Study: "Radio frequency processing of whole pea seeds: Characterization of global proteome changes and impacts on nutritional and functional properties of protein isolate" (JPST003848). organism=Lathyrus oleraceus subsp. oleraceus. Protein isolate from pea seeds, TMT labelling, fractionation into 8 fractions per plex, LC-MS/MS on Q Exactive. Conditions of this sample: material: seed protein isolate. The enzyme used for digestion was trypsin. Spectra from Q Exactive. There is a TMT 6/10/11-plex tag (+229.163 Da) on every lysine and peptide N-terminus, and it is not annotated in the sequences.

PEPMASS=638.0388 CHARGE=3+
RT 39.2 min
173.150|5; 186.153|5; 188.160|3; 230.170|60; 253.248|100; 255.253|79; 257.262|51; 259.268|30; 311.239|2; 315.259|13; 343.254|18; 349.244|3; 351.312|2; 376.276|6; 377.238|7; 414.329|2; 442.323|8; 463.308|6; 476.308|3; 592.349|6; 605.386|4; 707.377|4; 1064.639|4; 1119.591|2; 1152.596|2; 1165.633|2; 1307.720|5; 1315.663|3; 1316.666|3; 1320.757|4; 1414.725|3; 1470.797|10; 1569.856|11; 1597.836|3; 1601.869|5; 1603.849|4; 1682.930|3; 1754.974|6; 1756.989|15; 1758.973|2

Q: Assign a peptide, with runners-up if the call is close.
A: IVYGGEKDESK
Estimated confidence: secure

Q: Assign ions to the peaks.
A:
mz,ion
230.17,intact tag
343.25,b1
315.26,a1
1569.86,y10
1470.80,y9
442.32,b2
463.31,y2
376.28,y1
592.35,y3
1307.72,y8
707.38,y4
1064.64,y5
1320.76,b8
605.39,b3
414.33,a2